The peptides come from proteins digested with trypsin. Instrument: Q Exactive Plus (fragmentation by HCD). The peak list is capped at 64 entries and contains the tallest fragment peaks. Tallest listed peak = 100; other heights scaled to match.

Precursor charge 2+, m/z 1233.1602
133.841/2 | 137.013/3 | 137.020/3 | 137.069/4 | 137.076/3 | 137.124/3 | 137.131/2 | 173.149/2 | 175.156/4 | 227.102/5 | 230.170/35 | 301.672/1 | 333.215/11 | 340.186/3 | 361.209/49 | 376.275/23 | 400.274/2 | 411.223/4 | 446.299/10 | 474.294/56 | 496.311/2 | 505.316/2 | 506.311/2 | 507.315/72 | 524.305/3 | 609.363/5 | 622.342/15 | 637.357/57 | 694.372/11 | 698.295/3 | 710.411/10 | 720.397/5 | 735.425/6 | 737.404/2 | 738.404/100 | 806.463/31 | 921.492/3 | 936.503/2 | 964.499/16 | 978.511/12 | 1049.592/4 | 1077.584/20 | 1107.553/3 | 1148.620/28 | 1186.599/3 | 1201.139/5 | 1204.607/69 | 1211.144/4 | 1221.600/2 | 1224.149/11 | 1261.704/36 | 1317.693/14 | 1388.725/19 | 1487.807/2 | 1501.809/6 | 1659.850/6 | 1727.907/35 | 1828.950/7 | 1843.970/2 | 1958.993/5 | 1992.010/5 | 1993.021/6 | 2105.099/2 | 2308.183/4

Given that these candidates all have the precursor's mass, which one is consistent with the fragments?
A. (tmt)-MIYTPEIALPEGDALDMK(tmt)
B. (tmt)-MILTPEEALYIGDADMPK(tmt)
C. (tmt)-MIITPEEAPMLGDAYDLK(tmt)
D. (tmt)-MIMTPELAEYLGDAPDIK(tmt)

Answer: A

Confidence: almost certain, 99%
Labelled peaks: internal PE (227.102), cleaved tag (230.170), a1 (333.215), internal PEI (340.186), b1 (361.209), y1 (376.275), internal PEIA (411.223), a2 (446.299), b2 (474.294), y2 (507.315), internal PEIAL (524.305), a3 (609.363), y3 (622.342), b3 (637.357), a4 (710.411), b4-H2O (720.397), y4 (735.425), b4 (738.404), y5 (806.463), y6 (921.492), a6 (936.503), b6 (964.499), y7 (978.511), a7 (1049.592), b7 (1077.584), y8 (1107.553), b8 (1148.620), y9-H2O (1186.599), y9 (1204.607), precursor-H2O^2+ (1224.149), b9 (1261.704), y10 (1317.693), y11 (1388.725), b11 (1487.807), y12 (1501.809), b13 (1659.850), y14 (1727.907), y15 (1828.950), b15 (1843.970), b16 (1958.993), y16 (1992.010), y16 isotope (1993.021), y17 (2105.099)